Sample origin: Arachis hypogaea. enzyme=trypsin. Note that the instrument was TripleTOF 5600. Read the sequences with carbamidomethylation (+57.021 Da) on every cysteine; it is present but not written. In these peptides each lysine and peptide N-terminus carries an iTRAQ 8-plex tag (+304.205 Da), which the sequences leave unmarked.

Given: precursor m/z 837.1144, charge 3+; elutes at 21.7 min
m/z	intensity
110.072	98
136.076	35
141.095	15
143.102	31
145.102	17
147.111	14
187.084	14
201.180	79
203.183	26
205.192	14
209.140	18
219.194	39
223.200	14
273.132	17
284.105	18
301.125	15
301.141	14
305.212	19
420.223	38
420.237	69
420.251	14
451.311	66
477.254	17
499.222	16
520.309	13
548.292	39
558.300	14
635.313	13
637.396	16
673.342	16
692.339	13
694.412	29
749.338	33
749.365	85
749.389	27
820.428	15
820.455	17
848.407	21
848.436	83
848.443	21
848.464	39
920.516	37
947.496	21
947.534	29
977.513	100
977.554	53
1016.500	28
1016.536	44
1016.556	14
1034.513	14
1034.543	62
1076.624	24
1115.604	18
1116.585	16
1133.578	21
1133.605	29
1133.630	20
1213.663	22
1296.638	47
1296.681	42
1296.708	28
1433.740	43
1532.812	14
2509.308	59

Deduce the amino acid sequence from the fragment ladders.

Neutral mass 2508.321 Da (precursor m/z 837.1144, 3+).

y series (read from the C-terminus; start 19.018, water plus a proton):
y1 451.311: +432.293 = K(+304.21)
y2 637.396: +186.085 = W
y3 694.412: +57.016 = G
y5 920.516: +226.104 = maybe E + P; order not shown
y6 977.554: +57.038 = G
y7 1076.624: +99.070 = V
y8 1213.663: +137.039 = H
Beyond the last y ion, up to the whole peptide (MH+): 1295.67 = residues left unassigned

b ions in order from the N-terminus, measured from a proton (1.007):
b1 420.237: +419.230 = D with the terminal +304.21
b2 477.254: +57.017 = G
b3 548.292: +71.038 = A
b5 692.339: +144.047 = maybe G + S; order not shown
b6 749.365: +57.026 = G
b7 848.443: +99.078 = V
b8 947.496: +99.053 = V
b9 1034.543: +87.047 = S
b10 1133.605: +99.062 = V
b11 1296.681: +163.076 = Y
b12 1433.740: +137.059 = H
b13 1532.812: +99.072 = V

These steps get as far as DGA[gap 144.047]GVVSVYHVG[gap 226.104]GWK, leaving the gaps open.

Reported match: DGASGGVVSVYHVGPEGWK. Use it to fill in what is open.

- SG: calculated 144.053, observed 144.047
- PE: calculated 226.095, observed 226.104
Peptide mass: 2508.322 Da (calculated).

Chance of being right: 0.99
What each peak is: 110.072 immonium H, 749.365 b6, 420.237 b1, 451.311 y1, 1034.543 b9, 2509.308 prec, 977.554 y6, 1016.536 b9-H2O, 1433.740 b12, 1296.681 b11, 548.292 b3, 920.516 y5, 136.076 immonium Y, 694.412 y3, 1133.605 b10, 1076.624 y7, 1213.663 y8, 848.443 b7, 947.496 b8, 305.212 whole tag, 1115.604 b10-H2O, 477.254 b2, 637.396 y2, 1532.812 b13, 520.309 a3, 692.339 b5